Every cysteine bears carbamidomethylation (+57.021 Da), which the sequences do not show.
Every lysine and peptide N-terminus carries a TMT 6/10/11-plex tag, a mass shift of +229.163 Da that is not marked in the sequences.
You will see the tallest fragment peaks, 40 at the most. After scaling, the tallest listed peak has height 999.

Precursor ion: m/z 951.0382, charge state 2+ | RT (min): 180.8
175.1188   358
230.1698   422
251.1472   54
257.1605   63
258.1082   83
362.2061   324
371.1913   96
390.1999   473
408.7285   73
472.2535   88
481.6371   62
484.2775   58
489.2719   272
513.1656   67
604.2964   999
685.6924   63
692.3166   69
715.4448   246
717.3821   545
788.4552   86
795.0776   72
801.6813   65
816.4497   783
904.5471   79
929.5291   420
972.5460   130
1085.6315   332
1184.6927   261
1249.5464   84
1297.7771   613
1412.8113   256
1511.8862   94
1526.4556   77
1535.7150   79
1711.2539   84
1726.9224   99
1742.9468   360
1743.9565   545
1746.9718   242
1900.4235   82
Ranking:
- CVDLVIQELINTVR (0.99)
Modifications: only the fixed ones
Calculated mass: 1900.0655 Da
Bonds covered: 9 of 13
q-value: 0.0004
Protein's organism: Homo sapiens
Neutral mass: 1900.062 Da
Residues the ladder does not order: Q7-E8, N11-V13
Peak identities:
175.1188   358 [y1]
230.1698   422 [cleaved tag]
251.1472   54 [none]
257.1605   63 [y2-NH3]
258.1082   83 [internal QE]
362.2061   324 [a1]
371.1913   96 [internal IQE]
390.1999   473 [b1]
408.7285   73 [none]
472.2535   88 [y4-NH3]
481.6371   62 [none]
484.2775   58 [internal IQEL]
489.2719   272 [b2]
513.1656   67 [none]
604.2964   999 [b3]
685.6924   63 [none]
692.3166   69 [none]
715.4448   246 [y6]
717.3821   545 [b4]
788.4552   86 [a5]
795.0776   72 [none]
801.6813   65 [none]
816.4497   783 [b5]
904.5471   79 [none]
929.5291   420 [b6]
972.5460   130 [y8]
1085.6315   332 [y9]
1184.6927   261 [y10]
1249.5464   84 [none]
1297.7771   613 [y11]
1412.8113   256 [b10]
1511.8862   94 [y13]
1526.4556   77 [none]
1535.7150   79 [none]
1711.2539   84 [none]
1726.9224   99 [none]
1742.9468   360 [none]
1743.9565   545 [none]
1746.9718   242 [none]
1900.4235   82 [none]

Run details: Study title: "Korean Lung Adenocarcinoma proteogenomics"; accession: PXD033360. Taxon: Homo sapiens. Experimental condition: material: lung tissue; clinical group: never-smoker lung adenocarcinoma without EGFR or ALK alteration; extract: tryptic peptides, high-pH reversed-phase fraction, global proteome; fraction: 20. The peptides result from digestion with trypsin. Precursors were fragmented using HCD; instrument: Q Exactive.